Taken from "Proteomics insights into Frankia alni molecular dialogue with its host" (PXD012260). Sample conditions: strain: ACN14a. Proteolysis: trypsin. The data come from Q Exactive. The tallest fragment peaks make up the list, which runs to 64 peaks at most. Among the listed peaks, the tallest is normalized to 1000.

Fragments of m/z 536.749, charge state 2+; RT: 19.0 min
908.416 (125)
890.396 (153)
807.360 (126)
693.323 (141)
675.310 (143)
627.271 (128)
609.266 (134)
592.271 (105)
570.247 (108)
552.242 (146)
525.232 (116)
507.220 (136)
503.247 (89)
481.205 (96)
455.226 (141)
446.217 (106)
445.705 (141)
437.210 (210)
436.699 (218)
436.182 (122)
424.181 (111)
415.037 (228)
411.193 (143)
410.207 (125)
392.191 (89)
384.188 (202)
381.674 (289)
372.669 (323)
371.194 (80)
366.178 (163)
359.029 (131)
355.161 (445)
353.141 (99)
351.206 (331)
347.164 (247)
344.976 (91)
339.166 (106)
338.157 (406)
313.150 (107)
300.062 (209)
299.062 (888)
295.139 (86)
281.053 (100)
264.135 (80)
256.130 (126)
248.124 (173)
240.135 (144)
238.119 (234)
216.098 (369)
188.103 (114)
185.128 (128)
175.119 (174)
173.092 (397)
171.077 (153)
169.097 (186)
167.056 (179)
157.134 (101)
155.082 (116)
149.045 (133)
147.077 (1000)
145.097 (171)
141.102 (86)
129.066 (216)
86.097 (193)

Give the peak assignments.
147.077  y2 +AG
248.124  y3 +T
503.247  y6 +GPT
129.066  b2 +AG
216.098  b3 +S
313.150  b4 +P
384.188  b5 +A
455.226  b6 +A
570.247  b7 +D
627.271  b8 +G
295.139  b4-H2O
366.178  b5-H2O
437.210  b6-H2O
552.242  b7-H2O
609.266  b8-H2O
807.360  b10-H2O
908.416  b11-H2O
188.103  a3
238.119  internal SPA-H2O
240.135  internal PAA
256.130  internal SPA
355.161  internal PAAD
371.194  internal PTTA

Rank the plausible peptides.
AGSPAADGPTTAG
Assignment confidence: 99%
Competing matches: -

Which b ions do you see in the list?
b2, b3, b4, b5, b6, b7 and b8.

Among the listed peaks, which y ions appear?
y2, y3 and y6.

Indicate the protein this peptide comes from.
Probable cytosol aminopeptidase (pepA, Q0RFF5), residues 493 to 505.

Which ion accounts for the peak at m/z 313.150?
m/z 313.150 = b4; the first 4 residues (AGSP), charge 1+.